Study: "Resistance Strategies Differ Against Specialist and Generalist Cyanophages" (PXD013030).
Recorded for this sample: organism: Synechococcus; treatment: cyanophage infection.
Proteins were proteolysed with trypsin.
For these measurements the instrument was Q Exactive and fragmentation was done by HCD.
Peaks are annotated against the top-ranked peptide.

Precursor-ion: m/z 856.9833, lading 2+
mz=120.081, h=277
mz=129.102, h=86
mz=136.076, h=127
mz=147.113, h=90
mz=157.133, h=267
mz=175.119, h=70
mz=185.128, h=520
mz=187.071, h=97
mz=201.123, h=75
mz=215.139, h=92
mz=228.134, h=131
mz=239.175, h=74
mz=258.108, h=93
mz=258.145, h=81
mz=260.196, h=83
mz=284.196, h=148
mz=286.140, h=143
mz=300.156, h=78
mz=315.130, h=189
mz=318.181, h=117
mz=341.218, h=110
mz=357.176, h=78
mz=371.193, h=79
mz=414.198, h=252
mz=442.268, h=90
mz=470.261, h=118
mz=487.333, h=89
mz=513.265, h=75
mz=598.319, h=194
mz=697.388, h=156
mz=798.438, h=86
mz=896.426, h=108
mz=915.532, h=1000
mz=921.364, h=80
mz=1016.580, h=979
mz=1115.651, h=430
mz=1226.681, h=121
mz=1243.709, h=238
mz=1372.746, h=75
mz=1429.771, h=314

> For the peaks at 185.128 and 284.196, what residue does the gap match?
The observed gap, 99.068, agrees with the residue mass of valine (V), 99.068.

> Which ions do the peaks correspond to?
y8 at 915.532 | y9 at 1016.580 | b2 at 185.128 | y10 at 1115.651 | y13 at 1429.771 | a2 at 157.133 | int(VGEQ) at 414.198 | y11 at 1243.709 | b6 at 598.319 | int(GEQ) at 315.130 | b7 at 697.388 | b3 at 284.196 | int(VGE) at 286.140 | int(QV) at 228.134 | y11-NH3 at 1226.681 | b5 at 470.261 | b4 at 341.218 | int(GE) at 187.071 | int(EQ) at 258.108 | a5 at 442.268 | y1 at 147.113 | y1-H2O at 129.102 | b8 at 798.438 | y2 at 260.196 | int(EQV) at 357.176 | int(VT) at 201.123 | y12 at 1372.746

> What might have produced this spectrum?
ALVGEQVTPSMLNLLK - 99%

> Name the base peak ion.
m/z 915.532 is y8: the last 8 residues (PSMLNLLK), charge 1+.

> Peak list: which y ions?
y1, y2, y8, y9, y10, y11, y12 and y13.

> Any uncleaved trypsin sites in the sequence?
None.